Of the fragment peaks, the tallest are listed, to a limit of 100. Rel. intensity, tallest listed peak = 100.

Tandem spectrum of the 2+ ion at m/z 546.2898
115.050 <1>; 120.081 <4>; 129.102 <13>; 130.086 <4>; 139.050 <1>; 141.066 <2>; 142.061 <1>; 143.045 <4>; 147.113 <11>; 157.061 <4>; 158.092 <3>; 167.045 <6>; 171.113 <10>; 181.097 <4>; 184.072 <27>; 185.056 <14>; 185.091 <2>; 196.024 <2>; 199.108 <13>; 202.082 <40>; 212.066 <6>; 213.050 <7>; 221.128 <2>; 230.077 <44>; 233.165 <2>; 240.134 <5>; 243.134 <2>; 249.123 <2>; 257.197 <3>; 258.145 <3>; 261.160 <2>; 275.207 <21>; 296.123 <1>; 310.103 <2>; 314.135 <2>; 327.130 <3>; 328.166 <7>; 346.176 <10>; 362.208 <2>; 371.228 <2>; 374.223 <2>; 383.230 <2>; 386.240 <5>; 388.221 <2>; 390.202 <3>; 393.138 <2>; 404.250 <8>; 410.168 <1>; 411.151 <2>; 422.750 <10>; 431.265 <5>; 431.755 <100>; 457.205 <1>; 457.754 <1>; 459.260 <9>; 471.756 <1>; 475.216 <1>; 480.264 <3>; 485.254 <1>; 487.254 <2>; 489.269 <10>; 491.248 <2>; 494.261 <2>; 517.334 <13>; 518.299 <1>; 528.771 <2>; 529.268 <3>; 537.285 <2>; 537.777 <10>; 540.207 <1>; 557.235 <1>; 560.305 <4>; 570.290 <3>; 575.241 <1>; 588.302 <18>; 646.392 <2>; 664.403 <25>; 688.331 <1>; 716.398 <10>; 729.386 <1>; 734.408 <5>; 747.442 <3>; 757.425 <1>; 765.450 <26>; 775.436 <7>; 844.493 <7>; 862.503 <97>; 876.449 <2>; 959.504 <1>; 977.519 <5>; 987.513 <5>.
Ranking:
* NDPTFLEKK: high, 99%
PTMs: none
Molecular formula: C49H78N12O16
Measured neutral mass: 1090.565 Da
Ions assigned:
- 120.081: imm. F
- 129.102: y(1)-H2O
- 130.086: y(1)-NH3
- 147.113: y(1)
- 171.113: internal PT-CO
- 181.097: internal PT-H2O
- 199.108: internal PT
- 202.082: a(2)
- 212.066: b(2)-H2O
- 213.050: b(2)-NH3
- 221.128: internal TF-CO
- 230.077: b(2)
- 233.165: internal FL-CO
- 240.134: internal EK-H2O
- 243.134: internal LE
- 249.123: internal TF
- 257.197: y(2)-H2O
- 258.145: internal EK
- 261.160: internal FL
- 275.207: y(2)
- 296.123: internal DPT-H2O
- 310.103: b(3)-NH3
- 314.135: internal DPT
- 327.130: b(3)
- 328.166: internal PTF-H2O
- 346.176: internal PTF
- 362.208: internal TFL
- 371.228: internal LEK
- 374.223: y(6)-H2O²⁺
- 383.230: y(6)²⁺
- 386.240: y(3)-H2O
- 390.202: internal FLE
- 404.250: y(3)
- 410.168: b(4)-H2O
- 411.151: b(4)-NH3
- 422.750: y(7)-H2O²⁺
- 431.755: y(7)²⁺
- 459.260: internal PTFL
- 480.264: y(8)-H2O²⁺
- 489.269: y(8)²⁺
- 491.248: internal TFLE
- 517.334: y(4)
- 518.299: internal FLEK
- 537.285: prec-H2O²⁺
- 537.777: prec-NH3²⁺
- 557.235: b(5)-H2O
- 575.241: b(5)
- 588.302: internal PTFLE
- 646.392: y(5)-H2O
- 664.403: y(5)
- 688.331: b(6)
- 716.398: internal PTFLEK
- 747.442: y(6)-H2O
- 765.450: y(6)
- 844.493: y(7)-H2O
- 862.503: y(7)

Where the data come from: Fragmented by HCD. No biological sample was used; the peptides were synthesised.